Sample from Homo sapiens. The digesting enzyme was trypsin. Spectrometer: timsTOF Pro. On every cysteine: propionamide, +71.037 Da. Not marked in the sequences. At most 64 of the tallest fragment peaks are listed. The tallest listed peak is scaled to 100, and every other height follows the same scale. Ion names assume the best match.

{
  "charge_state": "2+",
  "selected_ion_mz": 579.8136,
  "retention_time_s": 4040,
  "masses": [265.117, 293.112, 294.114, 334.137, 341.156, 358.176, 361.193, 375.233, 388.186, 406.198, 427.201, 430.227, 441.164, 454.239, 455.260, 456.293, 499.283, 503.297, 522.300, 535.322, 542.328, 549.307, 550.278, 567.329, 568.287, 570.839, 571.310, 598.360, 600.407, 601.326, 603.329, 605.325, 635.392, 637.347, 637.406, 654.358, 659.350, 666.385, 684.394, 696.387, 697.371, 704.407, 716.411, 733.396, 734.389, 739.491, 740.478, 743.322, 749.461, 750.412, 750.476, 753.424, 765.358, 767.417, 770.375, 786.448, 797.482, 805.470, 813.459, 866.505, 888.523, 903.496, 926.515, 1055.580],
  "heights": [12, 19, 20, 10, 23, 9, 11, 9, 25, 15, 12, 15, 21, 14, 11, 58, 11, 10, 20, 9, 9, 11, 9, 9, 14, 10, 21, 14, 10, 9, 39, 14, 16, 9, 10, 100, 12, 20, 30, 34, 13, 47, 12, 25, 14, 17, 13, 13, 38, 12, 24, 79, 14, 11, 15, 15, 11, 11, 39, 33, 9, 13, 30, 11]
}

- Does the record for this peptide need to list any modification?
  Negative.

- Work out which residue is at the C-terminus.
  H, histidine.

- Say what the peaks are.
  341.156 -> y3; 454.239 -> y4; 567.329 -> y5; 654.358 -> y6; 753.424 -> y7; 866.505 -> y8; 293.112 -> b2; 406.198 -> b3; 388.186 -> b3-H2O; 265.117 -> a2

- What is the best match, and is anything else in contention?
  EYLVSLINAH
Certainty: near certain
Other possibilities: none in contention

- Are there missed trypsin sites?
  Zero missed sites.

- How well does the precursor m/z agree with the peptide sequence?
  Referenced to the computed m/z of 579.8113, the error is +3.9 ppm.

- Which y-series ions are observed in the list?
  y3, y4, y5, y6, y7 and y8.

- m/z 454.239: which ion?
  The peak at m/z 454.239 is y4: the last 4 residues (INAH), charge 1+.